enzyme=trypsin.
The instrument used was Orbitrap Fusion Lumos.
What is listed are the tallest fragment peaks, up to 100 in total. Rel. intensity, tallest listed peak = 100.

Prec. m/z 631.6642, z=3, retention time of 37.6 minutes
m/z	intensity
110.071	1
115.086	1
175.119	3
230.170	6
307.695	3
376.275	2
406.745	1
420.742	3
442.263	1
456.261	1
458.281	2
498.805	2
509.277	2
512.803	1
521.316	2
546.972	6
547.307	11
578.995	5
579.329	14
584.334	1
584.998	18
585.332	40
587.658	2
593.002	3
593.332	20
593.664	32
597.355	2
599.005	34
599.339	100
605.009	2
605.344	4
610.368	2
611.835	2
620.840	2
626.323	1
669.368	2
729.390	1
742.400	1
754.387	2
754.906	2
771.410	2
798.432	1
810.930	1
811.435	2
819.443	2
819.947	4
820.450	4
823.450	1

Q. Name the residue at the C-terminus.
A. R (arginine).

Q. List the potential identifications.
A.
  [+229.1629]-IDRPEAIS[+79.9663]EERLR: 0.99

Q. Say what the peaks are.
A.
y1: 175.119
b2: 458.281
b3++: 307.695
b5++: 420.742
b6++: 456.261
b7++: 512.803
y6-H3PO4: 771.410
y11-H3PO4++: 669.368
b3-NH3: 597.355
b5-NH3: 823.450
b9-H3PO4++: 611.835
precursor-H3PO4+++: 599.005
whole tag: 230.170

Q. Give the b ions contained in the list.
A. b2, b3, b5, b6 and b7.